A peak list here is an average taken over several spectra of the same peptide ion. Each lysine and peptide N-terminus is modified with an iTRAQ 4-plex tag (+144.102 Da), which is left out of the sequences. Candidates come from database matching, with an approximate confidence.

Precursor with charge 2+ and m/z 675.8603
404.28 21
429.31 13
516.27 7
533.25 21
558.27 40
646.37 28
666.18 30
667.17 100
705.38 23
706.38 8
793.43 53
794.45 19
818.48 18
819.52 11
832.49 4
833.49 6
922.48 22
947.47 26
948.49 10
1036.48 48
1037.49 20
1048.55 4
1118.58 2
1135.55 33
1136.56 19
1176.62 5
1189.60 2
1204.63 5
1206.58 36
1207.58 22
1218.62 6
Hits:
1. AVNEFLETQR (confident, 99%)
PTMs: only the fixed ones
Theoretical neutral mass: 1349.7061 Da
Matched intensity: 83%
Backbone bonds with an ion: 9 of 9
Residues whose order the peaks leave open: none
Fragment ions: 404.28 y3, 533.25 y4, 646.37 y5, 793.43 y6, 922.48 y7, 1036.48 y8, 1135.55 y9, 429.31 b3, 558.27 b4, 705.38 b5, 818.48 b6, 947.47 b7, 1048.55 b8, 1176.62 b9, 516.27 y4-NH3, 1118.58 y9-NH3, 667.17 p-H2O(2+), 706.38 b5 M+1, 794.45 y6 M+1, 819.52 b6 M+1, 948.49 b7 M+1, 1037.49 y8 M+1, 1136.56 y9 M+1

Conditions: The sample originates from Arabidopsis thaliana. The fragments were produced by CID. Low-resolution MS/MS; allow 0.5 m/z on fragment masses.